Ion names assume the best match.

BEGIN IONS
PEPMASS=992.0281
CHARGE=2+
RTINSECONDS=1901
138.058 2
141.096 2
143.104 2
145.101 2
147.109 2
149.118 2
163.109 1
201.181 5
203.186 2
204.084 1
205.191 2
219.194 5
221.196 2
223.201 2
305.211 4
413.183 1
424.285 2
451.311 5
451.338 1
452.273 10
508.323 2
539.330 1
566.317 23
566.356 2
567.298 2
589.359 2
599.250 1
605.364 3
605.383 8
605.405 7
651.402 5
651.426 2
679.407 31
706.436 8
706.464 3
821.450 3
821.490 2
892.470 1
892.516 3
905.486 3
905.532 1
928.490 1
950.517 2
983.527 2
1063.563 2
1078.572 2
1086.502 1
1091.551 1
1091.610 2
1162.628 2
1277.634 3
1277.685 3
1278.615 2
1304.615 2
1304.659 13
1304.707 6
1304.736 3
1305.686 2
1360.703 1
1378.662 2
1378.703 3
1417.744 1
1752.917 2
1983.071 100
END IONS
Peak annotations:
ion	m/z
b3	679.407
b2	566.317
y9	1304.659
b1	452.273
y3	605.383
y4	706.436
a3	651.402
y1	451.311
intact tag	305.211
b9	1378.703
y5	821.450
b8	1277.634
y6	892.516
b5	905.486
a1	424.285
b7	1162.628
parent-NH3 2+	983.527
y7	1078.572
y10	1417.744
b6	1091.551
b9-H2O	1360.703
Proposed peptides:
  [+304.2054]-FNIPEWAN[+0.9840]TPGK[+304.2054] [firm]
PTMs: an iTRAQ 8-plex tag on the N-terminus, deamidation on N8 and an iTRAQ 8-plex tag on K12; Precursor error: -15.4 ppm; Cleavages seen: 9 of 11; Taxon: Arachis hypogaea; Residues whose order the peaks leave open: P4-E5, P10-G11

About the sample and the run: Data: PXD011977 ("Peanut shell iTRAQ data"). The sample under study is from Arachis hypogaea. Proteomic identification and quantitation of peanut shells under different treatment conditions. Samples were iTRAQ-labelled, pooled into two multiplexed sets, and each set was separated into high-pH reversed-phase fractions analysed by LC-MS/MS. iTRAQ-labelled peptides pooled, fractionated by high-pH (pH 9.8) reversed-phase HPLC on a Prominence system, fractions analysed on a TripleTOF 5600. The sample: run type: fraction series; material: shell; extract: high-pH reversed-phase peptide fraction; itraq channels: mixed treatment conditions. Enzyme used for proteolysis: trypsin. Mass spectrometer used: TripleTOF 5600.